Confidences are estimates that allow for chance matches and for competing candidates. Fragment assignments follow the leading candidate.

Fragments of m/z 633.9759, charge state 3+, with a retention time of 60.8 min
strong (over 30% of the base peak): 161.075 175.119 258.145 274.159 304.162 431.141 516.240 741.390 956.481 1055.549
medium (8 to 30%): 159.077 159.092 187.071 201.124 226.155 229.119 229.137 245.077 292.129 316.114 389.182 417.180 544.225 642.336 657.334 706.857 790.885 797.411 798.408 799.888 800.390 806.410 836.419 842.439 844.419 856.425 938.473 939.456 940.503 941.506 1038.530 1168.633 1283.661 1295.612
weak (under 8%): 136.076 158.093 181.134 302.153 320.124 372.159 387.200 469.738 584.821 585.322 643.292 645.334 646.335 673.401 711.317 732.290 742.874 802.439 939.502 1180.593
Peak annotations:
y1	175.119
y2	304.162
y4	516.240
y6	741.390
y7	842.439
y8	956.481
y9	1055.549
y10	1168.633
y10(2+)	584.821
y11	1283.661
y11(2+)	642.336
y12(2+)	706.857
y14(2+)	799.888
y15(2+)	856.425
b2	302.153
b3	417.180
b6	732.290
y1-NH3	158.093
y8-H2O	938.473
y8-NH3	939.456
y8-H2O(2+)	469.738
y9-NH3	1038.530
y14-H2O(2+)	790.885
a1	161.075
a2	274.159
a3	389.182
internal-DA-CO	159.077
internal-DA	187.071
internal-LD-CO	201.124
internal-PK	226.155
internal-LD	229.119
internal-ED	245.077
internal-DAE	316.114
internal-DAED	431.141
y10(2+) isotope	585.322
y14(2+) isotope	800.390
Best candidate: [+57.0215]-MLDAEDIVNTPKPDER
Confidence: 80%
Runners-up: M[+57.0215]LDAEDIVNTPKPDER (10%)
Protein: Alpha-actinin-2 (Actn2, Q9JI91) | Protein positions: 228-243 | Species: Mus musculus

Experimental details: The specimen is from Mus musculus. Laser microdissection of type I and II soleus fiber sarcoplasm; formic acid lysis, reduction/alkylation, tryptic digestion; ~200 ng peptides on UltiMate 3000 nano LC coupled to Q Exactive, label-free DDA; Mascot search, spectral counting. Conditions of this sample: material: soleus muscle fiber sarcoplasm, laser-microdissected; extract: tryptic digest. The digesting enzyme was trypsin. Spectrometer: Q Exactive.